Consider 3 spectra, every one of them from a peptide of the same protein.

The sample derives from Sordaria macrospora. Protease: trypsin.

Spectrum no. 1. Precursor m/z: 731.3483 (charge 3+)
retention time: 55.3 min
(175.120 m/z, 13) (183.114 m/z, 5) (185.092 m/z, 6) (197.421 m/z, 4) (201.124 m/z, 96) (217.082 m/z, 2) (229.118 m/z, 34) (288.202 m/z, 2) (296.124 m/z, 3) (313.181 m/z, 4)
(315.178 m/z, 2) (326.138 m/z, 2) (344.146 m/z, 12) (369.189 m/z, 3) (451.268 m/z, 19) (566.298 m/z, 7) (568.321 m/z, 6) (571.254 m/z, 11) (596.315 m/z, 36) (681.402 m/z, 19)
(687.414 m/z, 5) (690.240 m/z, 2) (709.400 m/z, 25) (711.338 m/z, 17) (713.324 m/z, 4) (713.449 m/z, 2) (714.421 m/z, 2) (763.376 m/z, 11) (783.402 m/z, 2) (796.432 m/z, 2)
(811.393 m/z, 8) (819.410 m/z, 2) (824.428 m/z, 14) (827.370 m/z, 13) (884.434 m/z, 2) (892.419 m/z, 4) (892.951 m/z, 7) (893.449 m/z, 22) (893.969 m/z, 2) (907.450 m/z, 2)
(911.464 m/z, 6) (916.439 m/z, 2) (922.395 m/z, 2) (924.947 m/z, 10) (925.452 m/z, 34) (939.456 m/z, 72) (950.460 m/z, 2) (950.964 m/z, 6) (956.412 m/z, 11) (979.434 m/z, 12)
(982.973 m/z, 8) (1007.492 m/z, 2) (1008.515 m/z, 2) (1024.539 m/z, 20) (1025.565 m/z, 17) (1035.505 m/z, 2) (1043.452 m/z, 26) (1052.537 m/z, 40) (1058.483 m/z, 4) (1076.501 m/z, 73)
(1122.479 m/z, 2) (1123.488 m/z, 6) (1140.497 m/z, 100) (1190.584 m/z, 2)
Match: DLDPDRVQIPSENM(ox)DYIR - very strong, 99%
Annotated peaks:
175.120	y1
288.202	y2
451.268	y3
566.298	y4
713.324	y5
827.370	y6
956.412	y7
1043.452	y8
1140.497	y9
924.947	y15(2+)
229.118	b2
344.146	b3
811.393	b7
939.456	b8
1052.537	b9
763.376	y6-CH4SO
892.419	y7-CH4SO
1076.501	y9-CH4SO
1122.479	y9-H2O
1123.488	y9-NH3
892.951	y15-CH4SO(2+)
916.439	y15-NH3(2+)
326.138	b3-H2O
1035.505	b9-NH3
201.124	a2
783.402	a7
911.464	a8
1024.539	a9
185.092	PS internal
217.082	SE internal
369.189	PDR internal
596.315	PDRVQ internal
690.240	PSENM(ox)D internal
709.400	PDRVQI internal

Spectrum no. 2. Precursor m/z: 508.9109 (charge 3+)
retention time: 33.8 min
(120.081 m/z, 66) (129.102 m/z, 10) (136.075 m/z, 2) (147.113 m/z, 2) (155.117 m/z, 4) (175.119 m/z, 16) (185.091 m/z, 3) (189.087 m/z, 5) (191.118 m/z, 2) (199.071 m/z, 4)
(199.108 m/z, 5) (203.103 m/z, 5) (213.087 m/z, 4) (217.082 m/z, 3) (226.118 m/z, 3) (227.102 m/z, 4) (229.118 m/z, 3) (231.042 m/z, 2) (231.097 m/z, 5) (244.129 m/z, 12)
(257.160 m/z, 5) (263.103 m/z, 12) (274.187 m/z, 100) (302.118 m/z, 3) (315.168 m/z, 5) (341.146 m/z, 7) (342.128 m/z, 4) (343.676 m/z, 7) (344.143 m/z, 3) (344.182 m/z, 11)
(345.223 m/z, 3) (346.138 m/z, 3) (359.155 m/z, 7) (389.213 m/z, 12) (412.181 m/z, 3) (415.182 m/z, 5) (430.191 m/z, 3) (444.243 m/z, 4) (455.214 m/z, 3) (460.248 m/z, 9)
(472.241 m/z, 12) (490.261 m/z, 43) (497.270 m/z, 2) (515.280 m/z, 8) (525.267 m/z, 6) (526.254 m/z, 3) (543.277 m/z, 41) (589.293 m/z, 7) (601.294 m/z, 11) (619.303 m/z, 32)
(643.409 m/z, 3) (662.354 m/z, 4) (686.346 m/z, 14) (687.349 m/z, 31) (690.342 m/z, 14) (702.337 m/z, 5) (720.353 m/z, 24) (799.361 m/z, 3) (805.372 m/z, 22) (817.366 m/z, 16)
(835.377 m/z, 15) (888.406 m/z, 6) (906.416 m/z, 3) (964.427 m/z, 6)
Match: KDDLAFDTETDVR - very strong, 99%
Annotated peaks:
175.119	y1
274.187	y2
389.213	y3
490.261	y4
619.303	y5
720.353	y6
835.377	y7
244.129	b2
359.155	b3
472.241	b4
543.277	b5
690.342	b6
805.372	b7
906.416	b8
257.160	y2-NH3
601.294	y5-H2O
702.337	y6-H2O
817.366	y7-H2O
964.427	y8-H2O
226.118	b2-H2O
227.102	b2-NH3
341.146	b3-H2O
342.128	b3-NH3
455.214	b4-NH3
525.267	b5-H2O
526.254	b5-NH3
888.406	b8-H2O
444.243	a4
515.280	a5
662.354	a6
189.087	DT-CO internal
199.071	DT-H2O internal
203.103	TE-CO internal
213.087	TE-H2O internal
217.082	DT internal
229.118	DL internal
231.097	TE internal
263.103	FD internal
344.143	DDL internal
415.182	DDLA internal
120.081	imm(F)

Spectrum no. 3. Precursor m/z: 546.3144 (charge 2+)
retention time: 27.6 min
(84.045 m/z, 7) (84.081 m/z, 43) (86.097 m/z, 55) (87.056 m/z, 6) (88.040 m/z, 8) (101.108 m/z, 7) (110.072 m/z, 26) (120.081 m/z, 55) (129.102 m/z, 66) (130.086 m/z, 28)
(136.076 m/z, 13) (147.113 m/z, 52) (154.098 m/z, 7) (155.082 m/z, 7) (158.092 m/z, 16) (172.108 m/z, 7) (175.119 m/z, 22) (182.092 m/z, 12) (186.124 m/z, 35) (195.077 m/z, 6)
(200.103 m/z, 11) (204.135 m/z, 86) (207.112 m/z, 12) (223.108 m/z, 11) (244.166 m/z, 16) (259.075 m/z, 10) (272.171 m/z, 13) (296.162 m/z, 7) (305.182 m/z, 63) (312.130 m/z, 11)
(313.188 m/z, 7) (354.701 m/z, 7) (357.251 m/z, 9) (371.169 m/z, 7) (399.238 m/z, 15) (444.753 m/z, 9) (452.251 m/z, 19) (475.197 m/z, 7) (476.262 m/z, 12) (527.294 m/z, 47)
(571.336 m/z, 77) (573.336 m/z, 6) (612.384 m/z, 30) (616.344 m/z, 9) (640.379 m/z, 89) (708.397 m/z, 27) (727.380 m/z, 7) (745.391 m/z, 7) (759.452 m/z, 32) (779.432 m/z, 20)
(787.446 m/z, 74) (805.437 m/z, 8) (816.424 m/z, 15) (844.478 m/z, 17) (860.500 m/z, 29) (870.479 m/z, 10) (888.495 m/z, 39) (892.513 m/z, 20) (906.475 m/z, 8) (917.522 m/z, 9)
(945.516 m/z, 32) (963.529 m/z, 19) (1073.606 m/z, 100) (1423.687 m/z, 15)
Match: RLEQLFTGK - very strong, 99%
Annotated peaks:
147.113	y1
204.135	y2
305.182	y3
452.251	y4
399.238	b3
527.294	b4
640.379	b5
787.446	b6
888.495	b7
444.753	b7(2+)
945.516	b8
129.102	y1-H2O
130.086	y1-NH3
186.124	y2-H2O
870.479	b7-H2O
612.384	a5
759.452	a6
860.500	a7
917.522	a8
84.045	imm(E-H2O)
84.081	imm(K-NH3)
86.097	imm(L/I)
101.108	imm(K)
120.081	imm(F)

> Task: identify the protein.
Frequency clock protein (SMACR_03705, A0A8S9A1R1).

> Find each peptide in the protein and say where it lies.
RLEQLFTGK (332-340), DLDPDRVQIPSENMDYIR (449-466), KDDLAFDTETDVR (919-931).

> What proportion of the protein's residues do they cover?
40 of 1002 residues covered (4%).